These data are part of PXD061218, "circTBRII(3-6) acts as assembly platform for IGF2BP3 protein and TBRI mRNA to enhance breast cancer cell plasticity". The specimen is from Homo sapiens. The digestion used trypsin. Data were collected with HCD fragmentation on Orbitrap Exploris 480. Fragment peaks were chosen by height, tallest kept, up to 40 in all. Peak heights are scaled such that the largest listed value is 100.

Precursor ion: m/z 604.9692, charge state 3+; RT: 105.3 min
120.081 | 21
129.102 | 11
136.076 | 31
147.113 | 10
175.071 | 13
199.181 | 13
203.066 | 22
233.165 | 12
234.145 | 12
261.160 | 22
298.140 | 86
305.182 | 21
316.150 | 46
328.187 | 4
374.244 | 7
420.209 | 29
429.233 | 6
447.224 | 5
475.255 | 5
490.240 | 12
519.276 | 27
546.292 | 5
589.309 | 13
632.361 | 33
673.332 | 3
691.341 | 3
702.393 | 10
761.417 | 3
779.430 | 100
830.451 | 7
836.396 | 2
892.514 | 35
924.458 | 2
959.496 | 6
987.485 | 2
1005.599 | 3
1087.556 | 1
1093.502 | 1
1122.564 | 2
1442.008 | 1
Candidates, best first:
#1 QAYGASLYEQLVWER [90%]
Modified residues: none | Molecular formula: C83H121N21O25 | Theoretical neutral mass: 1811.8842 Da | Precursor error: +0.8 ppm | Matched intensity: 14% | Backbone bonds with an ion: 6 of 14 | Protein match: CST complex subunit CTC1 (CTC1, Q2NKJ3) | Taxon: Homo sapiens | Measured neutral mass: 1811.886 Da
What each peak is: imm(Y) at 136.076 | y4 at 589.309 | y3 at 490.240 | y5 at 702.393 | y6 at 830.451 | y7 at 959.496 | b7 at 691.341 | b7-H2O at 673.332 | y8 at 1122.564 | b8-H2O at 836.396 | b10-H2O at 1093.502